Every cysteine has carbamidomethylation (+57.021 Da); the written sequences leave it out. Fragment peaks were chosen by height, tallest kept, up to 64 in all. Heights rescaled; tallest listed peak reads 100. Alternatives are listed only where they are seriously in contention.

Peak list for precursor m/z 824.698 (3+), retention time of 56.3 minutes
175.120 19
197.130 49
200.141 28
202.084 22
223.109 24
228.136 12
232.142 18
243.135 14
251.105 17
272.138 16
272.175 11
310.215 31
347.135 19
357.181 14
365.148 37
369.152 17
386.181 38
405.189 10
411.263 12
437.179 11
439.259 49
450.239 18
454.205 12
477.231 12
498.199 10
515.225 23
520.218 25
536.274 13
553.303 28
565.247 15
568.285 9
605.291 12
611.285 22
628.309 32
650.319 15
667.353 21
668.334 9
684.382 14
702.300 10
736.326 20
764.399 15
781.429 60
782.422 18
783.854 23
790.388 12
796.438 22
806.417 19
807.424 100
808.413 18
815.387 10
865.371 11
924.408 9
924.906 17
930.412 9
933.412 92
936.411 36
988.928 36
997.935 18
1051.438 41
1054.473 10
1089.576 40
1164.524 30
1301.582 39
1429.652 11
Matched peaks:
y1 175.12
y4 477.23
y5 605.29
y6 736.33
y7 865.37
y8 936.41
y9 1051.44
y10 1164.52
y11 1301.58
y12 1429.65
y13^2 783.85
y16^2 933.41
y17^2 997.94
y18^2 1054.47
b2 251.11
b3 365.15
y16-H2O^2 924.41
y16-NH3^2 924.91
y17-H2O^2 988.93
b3-H2O 347.14
a2 223.11
NIE internal 357.18
PSDH internal 437.18
PSDHQH internal 702.30
Sequences that fit:
1. YSNIEPSDHQHLDAEMQGNMR - 99%
Modified residues: none; Theoretical neutral mass: 2471.0594 Da; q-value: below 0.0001; Protein match: Endoplasmic reticulum transmembrane protein (101735495, A0A8R2ANS9); Species: Bombyx mori; Order taken from the database: Y1-S2, P6-D8, G18-M20

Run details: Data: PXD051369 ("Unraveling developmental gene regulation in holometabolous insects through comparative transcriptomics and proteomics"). Sample organism: Bombyx mori. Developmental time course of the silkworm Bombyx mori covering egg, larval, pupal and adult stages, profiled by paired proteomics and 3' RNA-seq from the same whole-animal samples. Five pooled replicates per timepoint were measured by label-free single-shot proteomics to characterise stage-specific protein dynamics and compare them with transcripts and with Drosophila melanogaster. Digestion protease: trypsin. The mass spectrometer used was Orbitrap Exploris 480, with HCD as the fragmentation method.